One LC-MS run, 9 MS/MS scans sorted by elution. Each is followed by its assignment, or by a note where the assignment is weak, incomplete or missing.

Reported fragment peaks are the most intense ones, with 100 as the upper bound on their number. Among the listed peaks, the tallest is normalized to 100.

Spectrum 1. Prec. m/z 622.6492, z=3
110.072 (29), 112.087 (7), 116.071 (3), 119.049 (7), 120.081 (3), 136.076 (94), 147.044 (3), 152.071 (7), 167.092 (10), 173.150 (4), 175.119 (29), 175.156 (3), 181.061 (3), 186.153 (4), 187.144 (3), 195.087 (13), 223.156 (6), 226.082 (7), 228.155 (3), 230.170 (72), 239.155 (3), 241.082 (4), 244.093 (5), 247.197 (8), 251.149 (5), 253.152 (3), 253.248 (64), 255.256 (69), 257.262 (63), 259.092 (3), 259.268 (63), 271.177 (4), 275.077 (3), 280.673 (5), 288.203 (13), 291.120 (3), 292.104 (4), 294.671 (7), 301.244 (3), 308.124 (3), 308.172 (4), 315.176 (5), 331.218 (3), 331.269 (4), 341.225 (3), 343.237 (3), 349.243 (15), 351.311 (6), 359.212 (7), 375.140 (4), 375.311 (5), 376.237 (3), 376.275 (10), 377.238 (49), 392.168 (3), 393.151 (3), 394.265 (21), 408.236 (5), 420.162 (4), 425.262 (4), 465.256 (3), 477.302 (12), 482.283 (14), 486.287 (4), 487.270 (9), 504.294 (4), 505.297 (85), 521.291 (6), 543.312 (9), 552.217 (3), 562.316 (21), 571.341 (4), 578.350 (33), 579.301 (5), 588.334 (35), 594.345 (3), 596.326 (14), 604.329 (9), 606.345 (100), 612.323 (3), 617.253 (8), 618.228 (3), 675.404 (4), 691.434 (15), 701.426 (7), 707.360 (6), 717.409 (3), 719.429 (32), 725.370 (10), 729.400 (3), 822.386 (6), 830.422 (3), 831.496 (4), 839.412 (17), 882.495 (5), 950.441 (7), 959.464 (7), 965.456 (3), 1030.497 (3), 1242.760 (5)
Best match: no peptide assigned
Measured neutral mass: 1864.926 Da

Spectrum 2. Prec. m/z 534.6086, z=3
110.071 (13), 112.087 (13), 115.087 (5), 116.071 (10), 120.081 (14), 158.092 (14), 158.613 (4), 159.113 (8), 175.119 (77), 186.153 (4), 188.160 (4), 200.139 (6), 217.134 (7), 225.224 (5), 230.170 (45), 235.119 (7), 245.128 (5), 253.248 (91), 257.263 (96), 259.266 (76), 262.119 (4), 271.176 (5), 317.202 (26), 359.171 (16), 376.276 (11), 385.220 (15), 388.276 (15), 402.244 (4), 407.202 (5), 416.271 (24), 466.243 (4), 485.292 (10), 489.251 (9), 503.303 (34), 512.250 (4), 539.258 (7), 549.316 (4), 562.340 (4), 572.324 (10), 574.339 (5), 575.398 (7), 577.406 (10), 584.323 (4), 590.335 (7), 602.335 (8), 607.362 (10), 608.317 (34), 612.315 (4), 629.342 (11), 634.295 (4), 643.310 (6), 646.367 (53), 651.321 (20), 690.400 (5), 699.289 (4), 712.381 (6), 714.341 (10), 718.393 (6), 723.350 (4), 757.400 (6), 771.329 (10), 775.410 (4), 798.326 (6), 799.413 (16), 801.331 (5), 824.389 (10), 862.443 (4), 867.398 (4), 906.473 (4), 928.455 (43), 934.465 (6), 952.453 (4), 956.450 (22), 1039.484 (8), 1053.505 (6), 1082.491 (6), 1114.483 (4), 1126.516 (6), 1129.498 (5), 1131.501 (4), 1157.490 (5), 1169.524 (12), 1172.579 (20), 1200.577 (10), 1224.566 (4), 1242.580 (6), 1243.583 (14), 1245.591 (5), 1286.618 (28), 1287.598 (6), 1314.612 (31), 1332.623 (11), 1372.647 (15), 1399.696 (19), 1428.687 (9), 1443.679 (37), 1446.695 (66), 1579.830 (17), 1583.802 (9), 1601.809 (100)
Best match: [TMT6plex]-SVSSQSEPFNLR with a sodium ion in place of a proton (+21.982 Da) (unlocalised) (high)
Protein: Cupin type-1 domain-containing protein (KIW84_050644, A0A9D4WHZ2) | Organism: Pisum sativum | Measured neutral mass: 1600.804 Da
Labelled peaks:
- precursor, 1601.809
- y1, 175.119
- y5, 646.367
- cleaved tag, 230.170
- a7, 928.455
- b3, 503.303
- b10, 1314.612
- a10, 1286.618
- b1, 317.202
- b2, 416.271
- b7, 956.450
- a9, 1172.579
- internal PFN, 359.171
- y3-17, 385.220
- a2, 388.276
- immonium F, 120.081
- y1-17, 158.092
- immonium R-17, 112.087
- y10-17, 1169.524
- y5-17, 629.342
- b9, 1200.577
- b3-18, 485.292
- b4-18, 572.324
- b4, 590.335
- y9-17, 1082.491
- b5, 718.393
- y11(2+), 643.310
- b8, 1053.505
- y2-17, 271.176
- a5, 690.400
- y7-17, 867.398
- a4, 562.340
- y3, 402.244
- y4, 549.316

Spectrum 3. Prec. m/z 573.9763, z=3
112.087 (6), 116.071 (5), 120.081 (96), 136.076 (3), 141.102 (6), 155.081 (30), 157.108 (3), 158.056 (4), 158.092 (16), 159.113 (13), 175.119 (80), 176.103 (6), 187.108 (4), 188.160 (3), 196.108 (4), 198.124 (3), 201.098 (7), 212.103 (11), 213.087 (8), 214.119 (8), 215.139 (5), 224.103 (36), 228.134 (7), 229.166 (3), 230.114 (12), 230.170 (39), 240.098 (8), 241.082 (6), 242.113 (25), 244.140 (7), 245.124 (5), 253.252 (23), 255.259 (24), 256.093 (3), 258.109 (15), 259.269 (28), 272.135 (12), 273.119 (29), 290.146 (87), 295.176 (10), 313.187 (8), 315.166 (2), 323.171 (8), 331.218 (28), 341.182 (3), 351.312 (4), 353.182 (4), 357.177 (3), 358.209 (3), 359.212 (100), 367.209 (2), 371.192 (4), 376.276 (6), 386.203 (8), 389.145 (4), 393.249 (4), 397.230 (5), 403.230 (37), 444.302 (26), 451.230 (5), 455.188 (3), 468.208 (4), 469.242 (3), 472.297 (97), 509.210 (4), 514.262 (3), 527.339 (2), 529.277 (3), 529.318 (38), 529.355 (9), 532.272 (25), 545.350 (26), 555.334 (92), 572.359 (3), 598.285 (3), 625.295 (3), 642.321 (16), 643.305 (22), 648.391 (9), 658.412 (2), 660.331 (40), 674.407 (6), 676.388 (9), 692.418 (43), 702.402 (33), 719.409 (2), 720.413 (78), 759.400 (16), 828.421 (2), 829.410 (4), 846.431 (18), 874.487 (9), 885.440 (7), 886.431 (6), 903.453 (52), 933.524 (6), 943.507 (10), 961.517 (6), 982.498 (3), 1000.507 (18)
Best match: [TMT6plex]-ELTFPGSVQEIN[Deamidated]R (very high)
Monoisotopic mass: 1718.9042 Da | Protein: Convicilin (cvc, Q9M3X6) | Organism: Pisum sativum | Measured neutral mass: 1718.907 Da
Labelled peaks:
- b1, 359.212
- b2, 472.297
- immonium F, 120.081
- b3-18, 555.334
- y2, 290.146
- y1, 175.119
- b4, 720.413
- y8, 903.453
- a4, 692.418
- y5, 660.331
- cleaved tag, 230.170
- y3, 403.230
- internal PGS-18, 224.103
- b4-18, 702.402
- internal PG, 155.081
- y2-17, 273.119
- a1, 331.218
- a3, 545.350
- a2, 444.302
- y4, 532.272
- internal PGS, 242.113
- y5-17, 643.305
- y9, 1000.507
- y7, 846.431
- y5-18, 642.321
- y6, 759.400
- y1-17, 158.092
- internal QE, 258.109
- internal SV-28, 159.113
- y2-18, 272.135
- internal QE-28, 230.114
- b7-18, 943.507
- b6, 874.487
- internal QE-18, 240.098
- y3-17, 386.203
- internal VQ, 228.134
- y8-18, 885.440
- a7, 933.524
- y8-17, 886.431
- immonium R-17, 112.087
- b7, 961.517
- internal LT, 215.139
- internal QEI-18, 353.182
- y7-17, 829.410
- internal QEI, 371.192
- internal SV, 187.108
- internal PGSV, 341.182
- y4-18, 514.262
- y9-18, 982.498
- internal PGSVQE, 598.285
- internal PGSVQ, 469.242
- y1-18, 157.108
- internal VQE, 357.177
- internal SVQ, 315.166
- y7-18, 828.421

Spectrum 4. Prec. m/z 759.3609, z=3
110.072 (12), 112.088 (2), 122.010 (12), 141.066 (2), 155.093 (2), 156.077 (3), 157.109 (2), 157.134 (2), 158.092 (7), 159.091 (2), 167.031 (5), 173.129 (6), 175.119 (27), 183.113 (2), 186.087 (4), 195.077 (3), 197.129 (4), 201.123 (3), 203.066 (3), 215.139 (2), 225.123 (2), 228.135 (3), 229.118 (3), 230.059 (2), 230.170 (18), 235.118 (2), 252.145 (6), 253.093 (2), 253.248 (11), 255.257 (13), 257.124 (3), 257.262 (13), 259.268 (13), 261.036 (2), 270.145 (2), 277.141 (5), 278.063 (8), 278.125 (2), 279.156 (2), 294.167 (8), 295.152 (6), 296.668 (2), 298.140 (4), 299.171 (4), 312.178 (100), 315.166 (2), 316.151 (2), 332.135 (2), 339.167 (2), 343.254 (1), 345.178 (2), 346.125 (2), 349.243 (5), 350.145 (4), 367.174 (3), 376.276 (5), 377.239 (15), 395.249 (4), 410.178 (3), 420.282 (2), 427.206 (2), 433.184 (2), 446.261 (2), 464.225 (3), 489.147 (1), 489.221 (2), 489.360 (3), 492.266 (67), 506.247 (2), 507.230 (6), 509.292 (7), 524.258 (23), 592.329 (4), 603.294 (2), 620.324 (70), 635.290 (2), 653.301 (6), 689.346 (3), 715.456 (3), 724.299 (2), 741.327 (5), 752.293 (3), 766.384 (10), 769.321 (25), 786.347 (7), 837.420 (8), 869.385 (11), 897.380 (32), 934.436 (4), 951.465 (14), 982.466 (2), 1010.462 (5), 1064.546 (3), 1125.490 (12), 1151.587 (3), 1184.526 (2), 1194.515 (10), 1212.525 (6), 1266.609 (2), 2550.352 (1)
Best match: [+229.1629]-FN[+0.9840]QC[+45.9877]QLDSINALEPDHR (high)
Measured neutral mass: 2275.061 Da
Labelled peaks:
- y2, 312.178
- b3, 620.324
- b2, 492.266
- b5, 897.380
- y1, 175.119
- b4, 769.321
- y4, 524.258
- cleaved tag, 230.170
- b1, 377.239
- y8, 951.465
- immonium H, 110.072
- b7, 1125.490
- a5, 869.385
- b8-18, 1194.515
- y6, 766.384
- internal QC[+45.9877], 278.063
- y7, 837.420
- y2-18, 294.167
- y1-17, 158.092
- y2-17, 295.152
- y4-17, 507.230
- b8, 1212.525
- internal SI-28, 173.129
- y5, 653.301
- b6, 1010.462
- a1, 349.243
- a4, 741.327
- internal NA, 186.087
- internal LDS-18, 298.140
- a3, 592.329
- internal INA, 299.171
- internal PDH, 350.145
- y8-17, 934.436
- internal DS, 203.066
- internal LD, 229.118
- internal SI, 201.123
- y3-17, 410.178
- y10, 1151.587
- b4-17, 752.293
- y9, 1064.546
- internal IN, 228.135
- y1-18, 157.109
- a6, 982.466
- y11, 1266.609
- internal SIN, 315.166
- a8, 1184.526
- y5-18, 635.290
- b3-17, 603.294
- immonium R-17, 112.088
- internal DH, 253.093
- y4-18, 506.247
- internal LDS, 316.151
- y3, 427.206
- internal SI-18, 183.113

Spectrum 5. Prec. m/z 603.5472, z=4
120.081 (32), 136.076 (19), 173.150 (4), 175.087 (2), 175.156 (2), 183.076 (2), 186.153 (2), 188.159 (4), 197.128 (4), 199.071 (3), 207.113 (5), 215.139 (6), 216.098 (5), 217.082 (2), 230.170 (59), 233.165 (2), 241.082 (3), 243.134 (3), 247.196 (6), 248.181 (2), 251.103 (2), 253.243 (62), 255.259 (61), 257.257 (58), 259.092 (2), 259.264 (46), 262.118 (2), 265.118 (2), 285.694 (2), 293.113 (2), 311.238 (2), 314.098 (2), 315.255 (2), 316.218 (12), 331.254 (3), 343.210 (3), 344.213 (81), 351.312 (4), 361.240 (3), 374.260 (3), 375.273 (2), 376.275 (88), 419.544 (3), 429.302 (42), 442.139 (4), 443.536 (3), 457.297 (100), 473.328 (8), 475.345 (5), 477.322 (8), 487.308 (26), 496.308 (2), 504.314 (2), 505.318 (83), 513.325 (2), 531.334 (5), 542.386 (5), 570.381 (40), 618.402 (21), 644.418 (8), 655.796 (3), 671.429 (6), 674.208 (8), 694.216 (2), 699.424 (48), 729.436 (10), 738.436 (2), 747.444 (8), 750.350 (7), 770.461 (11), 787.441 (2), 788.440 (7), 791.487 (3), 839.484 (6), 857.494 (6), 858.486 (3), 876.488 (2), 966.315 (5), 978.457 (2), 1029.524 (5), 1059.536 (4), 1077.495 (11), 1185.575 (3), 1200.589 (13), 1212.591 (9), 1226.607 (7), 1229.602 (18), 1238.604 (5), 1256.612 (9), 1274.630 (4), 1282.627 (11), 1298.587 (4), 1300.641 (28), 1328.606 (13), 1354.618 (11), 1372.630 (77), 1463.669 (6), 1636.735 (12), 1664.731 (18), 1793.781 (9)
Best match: [TMT6plex]-NILEASFNTDYEEIEK[TMT6plex] with a calcium ion in place of two protons (+37.947 Da); the site is not settled (high)
Measured neutral mass: 2410.160 Da
Labelled peaks:
- b2, 457.297
- y1, 376.275
- y2, 505.318
- b1, 344.213
- b10, 1372.630
- cleaved tag, 230.170
- b4, 699.424
- a2, 429.302
- b3, 570.381
- immonium F, 120.081
- y2-18, 487.308
- y3, 618.402
- immonium Y, 136.076
- b12, 1664.731
- a1, 316.218
- a12, 1636.735
- b5, 770.461
- b10-18, 1354.618
- y4-18, 729.436
- b13, 1793.781
- y4, 747.444
- b6-18, 839.484
- a4, 671.429
- b6, 857.494
- internal LE-28, 215.139
- internal NT, 216.098
- a3, 542.386
- internal LE, 243.134
- internal EE-18, 241.082
- internal EE, 259.092
- internal YE, 293.113
- internal FN, 262.118
- y5, 876.488
- internal YE-28, 265.118

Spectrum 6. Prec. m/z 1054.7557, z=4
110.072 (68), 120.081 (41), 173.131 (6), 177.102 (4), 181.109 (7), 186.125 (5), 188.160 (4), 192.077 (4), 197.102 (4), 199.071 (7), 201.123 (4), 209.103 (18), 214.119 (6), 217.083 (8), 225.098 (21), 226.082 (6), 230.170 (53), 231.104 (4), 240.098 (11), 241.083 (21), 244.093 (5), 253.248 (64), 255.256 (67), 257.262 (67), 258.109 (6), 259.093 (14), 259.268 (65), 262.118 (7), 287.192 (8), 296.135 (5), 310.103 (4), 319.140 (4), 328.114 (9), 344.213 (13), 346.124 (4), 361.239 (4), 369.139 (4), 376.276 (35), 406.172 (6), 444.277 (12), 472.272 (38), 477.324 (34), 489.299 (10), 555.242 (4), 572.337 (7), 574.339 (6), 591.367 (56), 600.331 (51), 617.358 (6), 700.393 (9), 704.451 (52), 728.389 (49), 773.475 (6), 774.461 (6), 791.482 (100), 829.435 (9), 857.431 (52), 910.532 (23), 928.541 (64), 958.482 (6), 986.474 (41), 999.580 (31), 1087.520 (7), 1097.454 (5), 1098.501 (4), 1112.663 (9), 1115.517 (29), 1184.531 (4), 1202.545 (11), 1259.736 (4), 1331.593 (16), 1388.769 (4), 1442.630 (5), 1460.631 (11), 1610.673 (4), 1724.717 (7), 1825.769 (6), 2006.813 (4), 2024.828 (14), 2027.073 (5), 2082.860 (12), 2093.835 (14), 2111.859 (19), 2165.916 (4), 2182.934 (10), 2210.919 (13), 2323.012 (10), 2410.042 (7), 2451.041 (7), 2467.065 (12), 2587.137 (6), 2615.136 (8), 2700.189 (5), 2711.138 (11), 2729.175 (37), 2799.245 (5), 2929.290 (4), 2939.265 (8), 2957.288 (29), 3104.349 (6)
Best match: unassigned
Measured neutral mass: 4214.994 Da

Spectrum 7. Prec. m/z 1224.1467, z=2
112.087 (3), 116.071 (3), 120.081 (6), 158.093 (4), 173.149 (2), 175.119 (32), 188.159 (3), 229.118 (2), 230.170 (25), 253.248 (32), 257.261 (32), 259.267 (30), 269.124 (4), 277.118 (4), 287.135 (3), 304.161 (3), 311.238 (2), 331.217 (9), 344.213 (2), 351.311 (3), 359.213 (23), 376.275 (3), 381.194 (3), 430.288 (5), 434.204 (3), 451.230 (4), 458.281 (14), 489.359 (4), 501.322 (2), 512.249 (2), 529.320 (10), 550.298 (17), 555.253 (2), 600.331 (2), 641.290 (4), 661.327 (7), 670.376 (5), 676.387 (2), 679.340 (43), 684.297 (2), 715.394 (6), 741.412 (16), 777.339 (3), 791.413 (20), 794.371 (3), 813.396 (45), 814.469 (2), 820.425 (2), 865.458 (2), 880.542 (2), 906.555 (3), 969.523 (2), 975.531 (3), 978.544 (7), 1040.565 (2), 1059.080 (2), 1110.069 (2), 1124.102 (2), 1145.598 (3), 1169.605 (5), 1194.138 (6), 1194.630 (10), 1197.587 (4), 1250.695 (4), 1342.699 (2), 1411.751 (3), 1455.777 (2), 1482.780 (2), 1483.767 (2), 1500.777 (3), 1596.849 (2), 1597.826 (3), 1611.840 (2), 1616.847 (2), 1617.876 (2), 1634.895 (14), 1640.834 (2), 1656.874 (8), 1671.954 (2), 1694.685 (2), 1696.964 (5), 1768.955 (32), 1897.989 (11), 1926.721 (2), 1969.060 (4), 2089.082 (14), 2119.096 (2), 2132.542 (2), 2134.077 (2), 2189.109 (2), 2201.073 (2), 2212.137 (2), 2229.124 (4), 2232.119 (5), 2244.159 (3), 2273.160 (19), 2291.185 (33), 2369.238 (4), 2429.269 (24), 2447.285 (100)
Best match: [TMT6plex]-EVAFDIAAEK[TMT6plex]VDEVFER, carrying a sodium ion in place of a proton (+21.982 Da) at an undetermined site (high)
Protein: p54 protein (p54, O49927) | Organism: Pisum sativum | Measured neutral mass: 2446.279 Da
Labelled peaks:
- precursor, 2447.285
- y5, 679.340
- y1, 175.119
- b12, 1768.955
- cleaved tag, 230.170
- b1, 359.213
- b5, 791.413
- b16, 2273.160
- y4, 550.298
- y16, 2089.082
- b2, 458.281
- b13, 1897.989
- b3, 529.320
- a1, 331.217
- y12, 1656.874
- y5-18, 661.327
- immonium F, 120.081
- a9, 1169.605
- a2, 430.288
- y1-17, 158.093
- y3, 451.230
- b9, 1197.587
- y8, 1250.695
- y2-17, 287.135
- y6-17, 777.339
- y3-17, 434.204
- y6, 794.371
- b7, 975.531
- y2, 304.161
- immonium R-17, 112.087
- b4, 676.387
- y12-17(2+), 820.425
- a3, 501.322

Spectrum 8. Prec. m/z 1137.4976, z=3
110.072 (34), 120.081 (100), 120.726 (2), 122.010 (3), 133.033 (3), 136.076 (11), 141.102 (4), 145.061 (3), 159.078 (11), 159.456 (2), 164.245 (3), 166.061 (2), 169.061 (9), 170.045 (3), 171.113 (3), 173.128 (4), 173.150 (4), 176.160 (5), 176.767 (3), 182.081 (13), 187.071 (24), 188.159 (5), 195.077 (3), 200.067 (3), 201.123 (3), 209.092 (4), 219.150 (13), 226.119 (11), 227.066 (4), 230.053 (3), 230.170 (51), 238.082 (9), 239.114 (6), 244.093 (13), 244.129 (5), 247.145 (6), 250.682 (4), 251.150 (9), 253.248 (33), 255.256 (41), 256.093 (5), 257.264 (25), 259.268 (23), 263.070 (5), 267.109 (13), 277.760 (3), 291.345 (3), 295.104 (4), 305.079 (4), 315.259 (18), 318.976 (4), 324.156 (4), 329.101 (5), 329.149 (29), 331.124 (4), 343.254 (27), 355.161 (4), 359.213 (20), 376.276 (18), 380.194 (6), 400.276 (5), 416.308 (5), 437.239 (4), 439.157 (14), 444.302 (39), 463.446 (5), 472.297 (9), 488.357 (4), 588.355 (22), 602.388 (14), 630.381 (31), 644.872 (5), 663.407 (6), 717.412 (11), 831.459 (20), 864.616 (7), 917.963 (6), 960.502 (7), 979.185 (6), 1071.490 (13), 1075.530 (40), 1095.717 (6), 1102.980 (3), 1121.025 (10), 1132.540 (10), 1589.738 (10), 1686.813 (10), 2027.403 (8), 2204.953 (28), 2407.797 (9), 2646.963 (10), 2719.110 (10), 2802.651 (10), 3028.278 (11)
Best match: [+229.1629]-LTWSNEDGTGTM[+15.9949]DIHEGDVC[+45.9877]SLGEGSVFY (moderate); or [+229.1629]-LTWSNEDGTGTMDIH[+15.9949]EGDVC[+45.9877]SLGEGSVFY (very low)
Protein: Cupin type-1 domain-containing protein (KIW84_024656, A0A9D5BCZ9) | Organism: Pisum sativum | Measured neutral mass: 3409.471 Da
Labelled peaks for the first candidate:
- immonium F, 120.081
- cleaved tag, 230.170
- b7, 1075.530
- b2, 444.302
- immonium H, 110.072
- b3, 630.381
- y2, 329.149
- b18, 2204.953
- b1, 343.254
- b5, 831.459
- a1, 315.259
- internal HEGD, 439.157
- a3, 602.388
- y1, 182.081
- internal GEG, 244.093
- internal GSV-18, 226.119
- b4, 717.412
- immonium Y, 136.076
- b13-64, 1589.738
- b8, 1132.540
- b6, 960.502
- internal IHE, 380.194
- a2, 416.308
- internal GSV, 244.129
- internal SNE, 331.124
- b18(2+), 1102.980

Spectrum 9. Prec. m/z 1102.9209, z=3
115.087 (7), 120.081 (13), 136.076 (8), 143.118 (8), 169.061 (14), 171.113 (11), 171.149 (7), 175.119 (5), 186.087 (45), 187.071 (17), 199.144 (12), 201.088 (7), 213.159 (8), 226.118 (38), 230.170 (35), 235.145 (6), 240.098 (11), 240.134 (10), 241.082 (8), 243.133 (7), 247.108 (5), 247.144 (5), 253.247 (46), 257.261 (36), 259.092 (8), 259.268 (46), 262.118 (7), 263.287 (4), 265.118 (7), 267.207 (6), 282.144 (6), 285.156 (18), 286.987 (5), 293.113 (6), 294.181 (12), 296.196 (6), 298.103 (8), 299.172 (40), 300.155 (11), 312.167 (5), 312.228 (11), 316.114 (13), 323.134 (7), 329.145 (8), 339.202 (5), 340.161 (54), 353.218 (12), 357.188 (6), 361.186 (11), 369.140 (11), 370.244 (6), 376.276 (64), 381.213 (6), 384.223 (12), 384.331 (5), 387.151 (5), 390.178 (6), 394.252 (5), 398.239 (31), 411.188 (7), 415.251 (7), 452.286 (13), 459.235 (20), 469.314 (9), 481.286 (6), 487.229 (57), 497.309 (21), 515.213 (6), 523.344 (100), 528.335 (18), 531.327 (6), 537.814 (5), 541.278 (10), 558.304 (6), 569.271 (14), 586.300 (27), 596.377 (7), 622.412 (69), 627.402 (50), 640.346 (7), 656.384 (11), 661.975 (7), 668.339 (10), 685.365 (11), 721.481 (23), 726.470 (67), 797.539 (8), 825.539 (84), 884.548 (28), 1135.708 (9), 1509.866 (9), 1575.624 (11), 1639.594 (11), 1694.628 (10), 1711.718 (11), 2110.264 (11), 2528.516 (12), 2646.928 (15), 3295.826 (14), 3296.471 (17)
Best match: GQLVVVPQNFVVAEQAGEEEGLEYVVFK[TMT6plex] (high)
Monoisotopic mass: 3305.7386 Da | Measured neutral mass: 3305.741 Da
Labelled peaks:
- y2, 523.344
- y3, 622.412
- y1, 376.276
- internal PQNF, 487.229
- internal PQN, 340.161
- b2, 186.087
- b3, 299.172
- cleaved tag, 230.170
- b4, 398.239
- y5, 884.548
- internal PQNFV, 586.300
- y4, 721.481
- b5, 497.309
- b2-17, 169.061
- internal GEE, 316.114
- immonium F, 120.081
- internal VAE, 300.155
- internal PQNFVV, 685.365
- internal NFV, 361.186
- internal LVV, 312.228
- a5, 469.314
- immonium Y, 136.076
- internal GEE-18, 298.103
- internal AEQ, 329.145
- b6, 596.377
- a4, 370.244
- b3-17, 282.144
- internal VVP, 296.196
- internal QNF, 390.178
- b4-17, 381.213
- internal AGEE, 387.151

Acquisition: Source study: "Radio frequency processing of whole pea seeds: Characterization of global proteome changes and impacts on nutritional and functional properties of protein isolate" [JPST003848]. The specimen is from Lathyrus oleraceus subsp. oleraceus. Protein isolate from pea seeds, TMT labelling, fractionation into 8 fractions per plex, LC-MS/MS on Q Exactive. Conditions of this sample: material: seed protein isolate. Protein digestion was performed with trypsin. Acquired on Q Exactive.